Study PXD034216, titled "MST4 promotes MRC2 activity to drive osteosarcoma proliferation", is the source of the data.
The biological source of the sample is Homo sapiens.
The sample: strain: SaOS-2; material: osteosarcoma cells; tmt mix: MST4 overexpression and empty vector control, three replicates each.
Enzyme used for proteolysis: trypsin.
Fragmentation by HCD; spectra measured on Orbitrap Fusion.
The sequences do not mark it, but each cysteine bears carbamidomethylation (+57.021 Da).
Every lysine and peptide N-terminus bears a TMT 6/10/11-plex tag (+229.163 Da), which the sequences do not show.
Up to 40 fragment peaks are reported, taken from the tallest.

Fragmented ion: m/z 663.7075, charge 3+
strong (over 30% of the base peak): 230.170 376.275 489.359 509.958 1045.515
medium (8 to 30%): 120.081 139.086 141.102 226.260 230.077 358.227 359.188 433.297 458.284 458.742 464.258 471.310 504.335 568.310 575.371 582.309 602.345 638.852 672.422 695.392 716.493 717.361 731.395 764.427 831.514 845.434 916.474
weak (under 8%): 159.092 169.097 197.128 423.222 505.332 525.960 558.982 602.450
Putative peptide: QIMENAEIN(deam)NIIK - 0.90; QIMENAEINN(deam)IIK - 0.10
Positional isomers that this scan does not fully resolve.
Modified residues: deamidation on N9; Formula: C81[13C]8H151N19[15N]2O27S; Theoretical neutral mass: 1988.1018 Da; Error: -0.6 ppm; Share of listed intensity explained: 53%; Bond coverage: 12 of 12; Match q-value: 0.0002; Neutral mass: 1988.101 Da; Residues the ladder does not order: none
Fragment annotation (first sequence): y2 (489.359) | y1 (376.275) | whole tag (230.170) | b7 (1045.515) | b4 (731.395) | b2 (471.310) | b5 (845.434) | b3 (602.345) | b6 (916.474) | b1 (358.227) | y5 (831.514) | y4 (716.493) | internal-N(deam)N (230.077) | y3 (602.450)